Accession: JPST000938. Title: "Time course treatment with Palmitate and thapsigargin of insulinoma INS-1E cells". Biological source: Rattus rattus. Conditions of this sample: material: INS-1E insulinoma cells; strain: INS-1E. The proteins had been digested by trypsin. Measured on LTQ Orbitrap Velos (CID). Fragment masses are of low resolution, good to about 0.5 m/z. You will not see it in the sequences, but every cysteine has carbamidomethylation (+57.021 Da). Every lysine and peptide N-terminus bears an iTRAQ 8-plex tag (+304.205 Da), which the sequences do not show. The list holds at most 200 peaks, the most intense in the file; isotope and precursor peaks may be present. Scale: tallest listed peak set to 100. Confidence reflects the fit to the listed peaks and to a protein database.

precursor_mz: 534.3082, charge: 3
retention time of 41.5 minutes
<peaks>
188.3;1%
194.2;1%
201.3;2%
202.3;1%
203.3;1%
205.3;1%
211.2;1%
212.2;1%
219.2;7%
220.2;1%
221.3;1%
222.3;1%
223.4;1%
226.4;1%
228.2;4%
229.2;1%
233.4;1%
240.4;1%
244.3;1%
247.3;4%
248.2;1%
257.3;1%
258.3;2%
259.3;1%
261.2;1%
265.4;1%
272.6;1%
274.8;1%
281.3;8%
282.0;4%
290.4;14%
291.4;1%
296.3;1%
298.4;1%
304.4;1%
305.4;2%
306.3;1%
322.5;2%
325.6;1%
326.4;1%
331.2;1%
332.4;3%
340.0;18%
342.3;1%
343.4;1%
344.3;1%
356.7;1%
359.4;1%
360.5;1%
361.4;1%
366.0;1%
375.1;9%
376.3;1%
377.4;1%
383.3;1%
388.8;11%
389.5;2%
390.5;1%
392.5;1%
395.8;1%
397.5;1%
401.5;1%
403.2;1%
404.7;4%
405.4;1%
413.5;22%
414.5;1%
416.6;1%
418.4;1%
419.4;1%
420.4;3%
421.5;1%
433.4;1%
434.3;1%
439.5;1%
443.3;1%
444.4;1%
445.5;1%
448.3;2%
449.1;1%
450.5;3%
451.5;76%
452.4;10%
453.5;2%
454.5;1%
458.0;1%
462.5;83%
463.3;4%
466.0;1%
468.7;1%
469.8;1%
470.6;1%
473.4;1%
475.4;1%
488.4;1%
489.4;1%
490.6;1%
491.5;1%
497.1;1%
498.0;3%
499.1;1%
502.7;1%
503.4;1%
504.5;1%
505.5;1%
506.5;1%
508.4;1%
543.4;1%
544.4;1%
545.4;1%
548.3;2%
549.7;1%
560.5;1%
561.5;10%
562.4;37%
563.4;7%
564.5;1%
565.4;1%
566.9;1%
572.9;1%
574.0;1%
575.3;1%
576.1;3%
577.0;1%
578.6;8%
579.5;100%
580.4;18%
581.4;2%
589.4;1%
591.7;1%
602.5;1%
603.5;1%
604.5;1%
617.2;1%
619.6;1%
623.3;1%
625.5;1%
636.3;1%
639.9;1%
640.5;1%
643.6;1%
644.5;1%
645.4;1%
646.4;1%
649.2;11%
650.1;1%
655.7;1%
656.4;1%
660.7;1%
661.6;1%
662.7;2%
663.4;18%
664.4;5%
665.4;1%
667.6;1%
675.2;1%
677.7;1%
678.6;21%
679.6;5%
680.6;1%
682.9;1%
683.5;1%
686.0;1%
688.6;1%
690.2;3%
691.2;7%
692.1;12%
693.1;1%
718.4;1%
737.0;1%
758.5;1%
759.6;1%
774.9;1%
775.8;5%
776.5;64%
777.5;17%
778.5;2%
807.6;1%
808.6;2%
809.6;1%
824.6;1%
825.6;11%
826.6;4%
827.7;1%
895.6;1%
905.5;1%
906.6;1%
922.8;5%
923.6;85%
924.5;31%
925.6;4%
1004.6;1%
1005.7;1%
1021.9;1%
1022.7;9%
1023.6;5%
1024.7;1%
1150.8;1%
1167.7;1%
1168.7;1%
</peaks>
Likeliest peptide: DQDIFVQK
Confidence: 99%
Modifications: only the fixed ones
Chemical formula: C58[13C]14H117N17[15N]2O21
Matched intensity: 78%
Bonds covered: 6 of 7
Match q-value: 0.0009
Neutral mass: 1599.903 Da
Assignments: 451.5 y1+, 579.5 y2+, 290.4 y2++, 678.6 y3+, 340.0 y3++, 825.6 y4+, 413.5 y4++, 420.4 b1+, 663.4 b3+, 776.5 b4+, 388.8 b4++, 923.6 b5+, 462.5 b5++, 1022.7 b6+, 576.1 b7++, 561.5 y2-H2O+, 562.4 y2-NH3+, 421.5 b1+ iso1, 452.4 y1+ iso1, 563.4 y2-NH3+ iso1, 580.4 y2+ iso1, 664.4 b3+ iso1, 679.6 y3+ iso1, 777.5 b4+ iso1, 826.6 y4+ iso1, 924.5 b5+ iso1, 1023.6 b6+ iso1